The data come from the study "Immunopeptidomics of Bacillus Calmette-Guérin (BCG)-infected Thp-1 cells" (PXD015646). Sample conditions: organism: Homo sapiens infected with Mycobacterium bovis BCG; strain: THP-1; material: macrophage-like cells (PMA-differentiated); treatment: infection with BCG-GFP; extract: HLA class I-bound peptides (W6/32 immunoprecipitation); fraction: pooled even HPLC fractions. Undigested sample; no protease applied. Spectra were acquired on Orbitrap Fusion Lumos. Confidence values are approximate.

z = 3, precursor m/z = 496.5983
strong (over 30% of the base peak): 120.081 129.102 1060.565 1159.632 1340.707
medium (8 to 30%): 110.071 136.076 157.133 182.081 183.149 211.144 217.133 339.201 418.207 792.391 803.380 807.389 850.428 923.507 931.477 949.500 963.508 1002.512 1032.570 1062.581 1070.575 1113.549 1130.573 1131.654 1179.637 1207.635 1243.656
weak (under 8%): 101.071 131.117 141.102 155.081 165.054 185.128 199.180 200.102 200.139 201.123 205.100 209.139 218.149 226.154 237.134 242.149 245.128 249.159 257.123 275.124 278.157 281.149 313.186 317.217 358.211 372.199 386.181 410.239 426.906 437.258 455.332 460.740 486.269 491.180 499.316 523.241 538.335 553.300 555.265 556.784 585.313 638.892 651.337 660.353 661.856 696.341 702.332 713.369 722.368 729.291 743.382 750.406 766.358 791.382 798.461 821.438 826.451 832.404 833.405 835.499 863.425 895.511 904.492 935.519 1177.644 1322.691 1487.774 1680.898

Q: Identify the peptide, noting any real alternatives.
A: FPIQAKTFHHVY - 99%

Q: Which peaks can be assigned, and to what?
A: 101.071 immonium Q; 110.071 immonium H; 120.081 immonium F; 136.076 immonium Y; 182.081 y1+; 183.149 int. PI-CO; 200.102 int. QA; 200.139 int. AK; 209.139 int. HV-CO; 211.144 int. PI; 217.133 a2+; 237.134 int. HV; 242.149 int. IQ; 245.128 b2+; 275.124 int. HH; 281.149 y2+; 313.186 int. IQA; 339.201 int. PIQ; 358.211 b3+; 386.181 int. TFH; 410.239 int. PIQA; 418.207 y3+; 486.269 b4+; 523.241 int. TFHH; 538.335 int. PIQAK; 555.265 y4+; 556.784 y9-H2O++; 661.856 y11-H2O++; 702.332 y5+; 803.380 y6+; 931.477 y7+; 1002.512 y8+; 1070.575 b9+; 1113.549 y9-NH3+; 1130.573 y9+; 1179.637 a10+; 1207.635 b10+; 1243.656 y10+; 1322.691 y11-H2O+; 1340.707 y11+; 1487.774 precursor+

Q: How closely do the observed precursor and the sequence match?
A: From the calculated m/z, 496.5980, an error of +0.6 ppm follows.

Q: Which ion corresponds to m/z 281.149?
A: At m/z 281.149 the ion is y2+, which denotes the last 2 residues (VY), charge 1+.

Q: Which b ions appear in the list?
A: b2, b3, b4, b9 and b10.

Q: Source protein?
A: Nucleolar RNA helicase 2 (DDX21, Q9NR30, Homo sapiens), residues 210 to 221.